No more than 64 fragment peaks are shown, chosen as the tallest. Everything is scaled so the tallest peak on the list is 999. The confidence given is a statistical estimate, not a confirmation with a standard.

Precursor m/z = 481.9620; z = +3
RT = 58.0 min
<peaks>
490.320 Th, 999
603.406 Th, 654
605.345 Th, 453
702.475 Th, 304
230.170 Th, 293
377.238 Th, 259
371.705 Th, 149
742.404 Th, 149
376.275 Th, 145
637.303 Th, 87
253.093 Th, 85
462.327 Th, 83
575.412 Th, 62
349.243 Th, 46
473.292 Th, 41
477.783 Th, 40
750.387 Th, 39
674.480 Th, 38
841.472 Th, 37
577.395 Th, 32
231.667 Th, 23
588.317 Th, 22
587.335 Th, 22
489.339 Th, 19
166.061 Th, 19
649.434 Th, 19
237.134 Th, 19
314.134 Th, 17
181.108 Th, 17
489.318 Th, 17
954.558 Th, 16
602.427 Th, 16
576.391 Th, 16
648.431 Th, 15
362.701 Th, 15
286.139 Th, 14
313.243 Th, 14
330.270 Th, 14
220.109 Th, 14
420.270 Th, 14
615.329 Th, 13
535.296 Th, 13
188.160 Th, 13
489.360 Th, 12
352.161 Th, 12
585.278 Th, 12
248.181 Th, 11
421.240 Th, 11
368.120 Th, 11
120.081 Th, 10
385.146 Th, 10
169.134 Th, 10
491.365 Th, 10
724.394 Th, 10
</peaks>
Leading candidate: (tmt)-FIIVHDNK(tmt)
Probability correct: 99%
Alternatives: nothing close
Mods: a TMT 6/10/11-plex tag on the N-terminus and a TMT 6/10/11-plex tag on K8 | Molecular formula: C62[13C]8H112N14[15N]2O16 | Monoisotopic mass: 1442.8651 Da | Intensity explained: 89% | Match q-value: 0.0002 | Source protein: Probable trafficking protein particle complex subunit 2 (Trs20, Q9VUZ1) | Position in protein: 82-89 | Taxon: Drosophila melanogaster | Order taken from the database: none
Identified fragments:
<peaks>
490.320 Th, 999 <b(2)>
603.406 Th, 654 <b(3)>
605.345 Th, 453 <y(3)>
702.475 Th, 304 <b(4)>
230.170 Th, 293 <intact tag>
377.238 Th, 259 <b(1)>
371.705 Th, 149 <y(4)++>
742.404 Th, 149 <y(4)>
376.275 Th, 145 <y(1)>
637.303 Th, 87 <n/a>
253.093 Th, 85 <internal HD>
462.327 Th, 83 <a(2)>
575.412 Th, 62 <a(3)>
349.243 Th, 46 <a(1)>
473.292 Th, 41 <y(2)-NH3>
477.783 Th, 40 <b(6)++>
750.387 Th, 39 <n/a>
674.480 Th, 38 <a(4)>
841.472 Th, 37 <y(5)>
577.395 Th, 32 <n/a>
231.667 Th, 23 <n/a>
588.317 Th, 22 <y(3)-NH3>
587.335 Th, 22 <y(3)-H2O>
489.339 Th, 19 <n/a>
166.061 Th, 19 <n/a>
649.434 Th, 19 <n/a>
237.134 Th, 19 <internal VH>
314.134 Th, 17 <n/a>
181.108 Th, 17 <n/a>
489.318 Th, 17 <n/a>
954.558 Th, 16 <b(6)>
602.427 Th, 16 <n/a>
576.391 Th, 16 <n/a>
648.431 Th, 15 <n/a>
362.701 Th, 15 <y(4)-H2O++>
286.139 Th, 14 <n/a>
313.243 Th, 14 <n/a>
330.270 Th, 14 <n/a>
220.109 Th, 14 <n/a>
420.270 Th, 14 <b(5)++>
615.329 Th, 13 <n/a>
535.296 Th, 13 <n/a>
188.160 Th, 13 <n/a>
489.360 Th, 12 <n/a>
352.161 Th, 12 <internal VHD>
585.278 Th, 12 <n/a>
248.181 Th, 11 <n/a>
421.240 Th, 11 <y(5)++>
368.120 Th, 11 <n/a>
120.081 Th, 10 <imm. F>
385.146 Th, 10 <n/a>
169.134 Th, 10 <n/a>
491.365 Th, 10 <n/a>
724.394 Th, 10 <y(4)-H2O>
</peaks>

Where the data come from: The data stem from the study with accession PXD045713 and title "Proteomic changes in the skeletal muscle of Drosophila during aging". The analysed material came from Drosophila melanogaster. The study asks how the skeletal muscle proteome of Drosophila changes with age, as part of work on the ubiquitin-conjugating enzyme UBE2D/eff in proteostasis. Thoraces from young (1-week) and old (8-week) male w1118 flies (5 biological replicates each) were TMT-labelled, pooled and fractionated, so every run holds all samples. The sample: run type: fraction series; strain: w1118; material: thorax (skeletal muscle), male; mixed conditions: age 1 week and 8 weeks; fraction: 10. For digestion, trypsin was used. Setup: Orbitrap Fusion, HCD.